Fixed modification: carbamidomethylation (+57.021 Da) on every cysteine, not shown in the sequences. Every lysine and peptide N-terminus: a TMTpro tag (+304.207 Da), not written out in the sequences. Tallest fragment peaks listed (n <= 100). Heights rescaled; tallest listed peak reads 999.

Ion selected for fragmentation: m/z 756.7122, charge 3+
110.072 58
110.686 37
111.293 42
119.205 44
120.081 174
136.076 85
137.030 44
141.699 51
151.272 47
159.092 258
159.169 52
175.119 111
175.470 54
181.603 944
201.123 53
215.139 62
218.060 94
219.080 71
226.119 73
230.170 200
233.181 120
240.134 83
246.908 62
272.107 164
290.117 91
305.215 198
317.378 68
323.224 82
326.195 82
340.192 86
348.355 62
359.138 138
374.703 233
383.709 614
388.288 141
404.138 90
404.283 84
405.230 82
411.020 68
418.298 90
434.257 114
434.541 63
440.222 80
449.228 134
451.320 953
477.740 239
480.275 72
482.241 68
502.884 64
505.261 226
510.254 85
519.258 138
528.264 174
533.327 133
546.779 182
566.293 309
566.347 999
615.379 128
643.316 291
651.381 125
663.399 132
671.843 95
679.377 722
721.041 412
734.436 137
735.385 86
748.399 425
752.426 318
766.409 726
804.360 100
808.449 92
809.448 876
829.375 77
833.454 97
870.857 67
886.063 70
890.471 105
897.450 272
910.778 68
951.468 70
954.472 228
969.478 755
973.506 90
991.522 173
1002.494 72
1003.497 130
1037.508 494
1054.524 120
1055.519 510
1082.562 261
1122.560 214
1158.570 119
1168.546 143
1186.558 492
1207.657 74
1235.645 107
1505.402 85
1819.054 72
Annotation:
  566.347 y(2)
  451.320 y(1)
  809.448 y(4)
  969.478 y(5)
  766.409 b(5)
  679.377 b(4)
  1055.519 b(8)
  1037.508 b(8)-H2O
  1186.558 b(9)
  748.399 b(5)-H2O
  752.426 y(3)
  566.293 b(3)
  897.450 b(6)
  1082.562 y(6)
  159.092 imm(W)
  954.472 b(7)
  1122.560 b(9)-CH4SO
  305.215 tag ion
  991.522 b(8)-CH4SO
  272.107 int. MGT-H2O
  1168.546 b(9)-H2O
  359.138 int. GWD
  615.379 b(4)-CH4SO
  651.381 a(4)
  1158.570 a(9)
  1235.645 b(10)-CH4SO
  890.471 b(7)-CH4SO
  833.454 b(6)-CH4SO
  218.060 int. CG
  290.117 int. MGT
  404.138 int. CGW
  405.230 y(4)^2+
  219.080 int. SM
  951.468 y(5)-H2O
  201.123 int. LS
Match: GM[+15.9949]GLSMGTMICGWDK (0.99)
Modified residues: oxidation on M2 | Formula: C84[13C]14H160N20[15N]4O28S4 | Precursor mass error: +3.5 ppm | Explained intensity: 58% | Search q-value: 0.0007 | Precursor neutral mass: 2267.115 Da

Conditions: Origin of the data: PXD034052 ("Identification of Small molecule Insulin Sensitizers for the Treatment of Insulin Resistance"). Sample from Mus musculus. Reduction, alkylation, SP3 cleanup, trypsin/Lys-C digestion, TMTpro-16plex labelling, pooling, basic pH reverse-phase fractionation (24 fractions, 12 analysed), stage-tip desalting, LC-MS/MS on Orbitrap Eclipse. The protease used was trypsin. MS/MS on Orbitrap Eclipse, fragmentation by HCD.